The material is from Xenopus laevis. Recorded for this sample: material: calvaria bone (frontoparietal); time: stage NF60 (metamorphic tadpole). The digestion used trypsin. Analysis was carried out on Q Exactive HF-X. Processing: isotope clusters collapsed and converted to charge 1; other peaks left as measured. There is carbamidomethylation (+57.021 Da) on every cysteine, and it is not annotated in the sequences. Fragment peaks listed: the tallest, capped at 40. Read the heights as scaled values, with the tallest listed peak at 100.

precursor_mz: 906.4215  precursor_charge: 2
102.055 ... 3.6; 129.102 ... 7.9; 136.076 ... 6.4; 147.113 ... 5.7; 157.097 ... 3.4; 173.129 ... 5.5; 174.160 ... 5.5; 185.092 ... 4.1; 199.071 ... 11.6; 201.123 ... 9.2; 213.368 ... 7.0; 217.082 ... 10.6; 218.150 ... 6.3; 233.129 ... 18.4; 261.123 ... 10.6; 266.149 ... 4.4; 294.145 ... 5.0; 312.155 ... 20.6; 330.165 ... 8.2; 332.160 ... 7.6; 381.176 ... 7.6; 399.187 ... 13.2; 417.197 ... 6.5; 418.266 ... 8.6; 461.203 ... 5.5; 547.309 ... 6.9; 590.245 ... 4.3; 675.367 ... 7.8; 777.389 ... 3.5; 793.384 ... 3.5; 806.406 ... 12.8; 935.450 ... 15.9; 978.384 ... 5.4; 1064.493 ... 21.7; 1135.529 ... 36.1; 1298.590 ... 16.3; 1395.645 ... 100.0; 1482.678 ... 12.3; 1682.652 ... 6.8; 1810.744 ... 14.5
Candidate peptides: {"ESLSPYAEEMQESLAK": "99%"}
Modifications: none
Formula: C77H122N18O30S
Order not fixed by the main ion series: E1-S2, S13-L14
Fragment assignments: [(102.06, "a1"), (129.10, "y1-18"), (136.08, "immonium Y"), (147.11, "y1"), (157.10, "int. SP-28"), (185.09, "int. SP"), (199.07, "b2-18"), (201.12, "y2-17"), (217.08, "b2"), (218.15, "y2"), (233.13, "int. PY-28"), (261.12, "int. PY"), (312.16, "b3-18"), (330.17, "b3"), (332.16, "int. PYA"), (399.19, "b4-18"), (417.20, "b4"), (418.27, "y4"), (461.20, "int. PYAE"), (547.31, "y5"), (590.25, "int. PYAEE"), (675.37, "y6"), (806.41, "y7"), (935.45, "y8"), (1064.49, "y9"), (1135.53, "y10"), (1298.59, "y11"), (1395.65, "y12"), (1482.68, "y13")]